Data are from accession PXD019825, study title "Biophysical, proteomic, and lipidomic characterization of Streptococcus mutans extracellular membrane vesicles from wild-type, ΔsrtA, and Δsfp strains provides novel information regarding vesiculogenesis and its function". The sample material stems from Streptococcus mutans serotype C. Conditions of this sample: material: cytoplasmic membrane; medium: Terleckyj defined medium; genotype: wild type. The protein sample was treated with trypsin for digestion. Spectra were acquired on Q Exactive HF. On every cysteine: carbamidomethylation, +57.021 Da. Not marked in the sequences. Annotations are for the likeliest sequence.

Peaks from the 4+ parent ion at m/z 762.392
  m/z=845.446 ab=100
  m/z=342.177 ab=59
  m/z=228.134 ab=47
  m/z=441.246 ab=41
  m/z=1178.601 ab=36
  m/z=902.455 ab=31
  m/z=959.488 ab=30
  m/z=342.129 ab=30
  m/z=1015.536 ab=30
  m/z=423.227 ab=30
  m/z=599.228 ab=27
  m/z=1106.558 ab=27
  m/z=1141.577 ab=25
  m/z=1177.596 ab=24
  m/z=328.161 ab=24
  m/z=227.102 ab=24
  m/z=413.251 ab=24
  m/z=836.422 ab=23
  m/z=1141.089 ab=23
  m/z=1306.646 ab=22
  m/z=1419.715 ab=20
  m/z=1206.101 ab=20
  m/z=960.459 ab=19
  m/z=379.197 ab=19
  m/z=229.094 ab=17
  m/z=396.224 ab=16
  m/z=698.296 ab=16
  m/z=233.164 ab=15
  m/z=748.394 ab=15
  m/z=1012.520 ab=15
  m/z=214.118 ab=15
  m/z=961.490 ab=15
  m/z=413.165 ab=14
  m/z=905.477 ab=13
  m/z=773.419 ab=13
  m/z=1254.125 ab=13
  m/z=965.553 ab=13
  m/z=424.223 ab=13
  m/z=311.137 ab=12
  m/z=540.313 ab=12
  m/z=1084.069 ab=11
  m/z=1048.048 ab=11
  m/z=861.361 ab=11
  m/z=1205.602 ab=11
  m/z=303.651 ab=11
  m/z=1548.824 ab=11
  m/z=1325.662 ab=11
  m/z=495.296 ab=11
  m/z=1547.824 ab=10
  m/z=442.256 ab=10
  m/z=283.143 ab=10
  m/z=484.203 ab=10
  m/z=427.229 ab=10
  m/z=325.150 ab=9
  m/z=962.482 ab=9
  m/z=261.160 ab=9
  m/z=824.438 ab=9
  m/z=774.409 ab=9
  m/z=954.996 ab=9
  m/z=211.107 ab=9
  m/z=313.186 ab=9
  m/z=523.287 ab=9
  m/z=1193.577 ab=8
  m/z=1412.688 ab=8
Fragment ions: 748.394 -> y7, 845.446 -> y8, 423.227 -> y8++, 959.488 -> y9, 1106.558 -> y10, 1177.596 -> y11, 1306.646 -> y12, 1419.715 -> y13, 1547.824 -> y14, 774.409 -> y14++, 905.477 -> y16++, 954.996 -> y17++, 1012.520 -> y18++, 1048.048 -> y19++, 1141.089 -> y21++, 1205.602 -> y22++, 1254.125 -> y23++, 836.422 -> y23+++, 902.455 -> y25+++, 228.134 -> b2, 342.177 -> b3, 441.246 -> b4, 540.313 -> b5, 1178.601 -> b22++, 211.107 -> b2-NH3, 325.150 -> b3-NH3, 424.223 -> b4-NH3, 523.287 -> b5-NH3, 962.482 -> b18-NH3++, 1141.577 -> b21-NH3++, 413.251 -> a4, 214.118 -> internal-NV, 227.102 -> internal-PE, 229.094 -> internal-NN, 313.186 -> internal-NVV, 328.161 -> internal-NNV, 342.129 -> internal-PED, 413.165 -> internal-PEDA, 427.229 -> internal-NNVV, 484.203 -> internal-PEDAA, 599.228 -> internal-PEDAAD, 1206.101 -> y22++ M+1, 1548.824 -> y14 M+1
Rank 1: LNNVVPEDAADVYVKLEAFNPGSSVKDR
Confidence in the match: 99%
Lower-ranked matches: none
Calculated monoisotopic mass: 3045.5407 Da | Share of listed intensity explained: 77% | Cleavages seen: 19 of 27 | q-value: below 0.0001 | From protein: Cysteine synthase (cysK, A0AAX1JZP6) | Protein positions: 20-47 | Protein's organism: Streptococcus mutans | Residues the ladder does not order: L1-N2, D8-A9, Y13-V14, S23-R28